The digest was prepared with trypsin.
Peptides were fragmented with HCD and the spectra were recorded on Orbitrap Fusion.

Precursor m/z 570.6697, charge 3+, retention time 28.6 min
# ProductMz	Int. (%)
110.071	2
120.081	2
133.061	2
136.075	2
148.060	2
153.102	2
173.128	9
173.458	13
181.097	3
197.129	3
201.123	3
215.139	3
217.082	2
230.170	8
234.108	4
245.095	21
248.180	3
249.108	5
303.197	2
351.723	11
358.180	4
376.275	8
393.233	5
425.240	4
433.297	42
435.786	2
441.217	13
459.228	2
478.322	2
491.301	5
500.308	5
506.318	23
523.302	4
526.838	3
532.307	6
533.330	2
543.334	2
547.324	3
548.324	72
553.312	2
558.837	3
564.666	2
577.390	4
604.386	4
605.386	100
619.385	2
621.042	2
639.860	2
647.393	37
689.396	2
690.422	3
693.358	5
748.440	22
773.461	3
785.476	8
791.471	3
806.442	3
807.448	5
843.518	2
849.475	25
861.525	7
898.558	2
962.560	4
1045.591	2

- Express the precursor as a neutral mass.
  The value is 1708.987 Da, the product of (m/z − 1.00728) and 3.

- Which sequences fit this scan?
  (tmt)-YIVPM(ox)LTVDGK(tmt), probability 99%

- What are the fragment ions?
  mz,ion
376.275,y1
433.297,y2
548.324,y3
647.393,y4
748.440,y5
861.525,y6
553.312,y8++
393.233,b1
506.318,b2
605.386,b3
849.475,b5
962.560,b6
843.518,y6-H2O
785.476,b5-CH4SO
898.558,b6-CH4SO
1045.591,b7-H2O
478.322,a2
577.390,a3
564.666,prec-H2O+++
173.128,TV-CO internal
197.129,VP internal
201.123,TV internal
215.139,LT internal
245.095,PM(ox) internal
358.180,PM(ox)L internal
459.228,PM(ox)LT internal
136.075,immonium Y
230.170,intact tag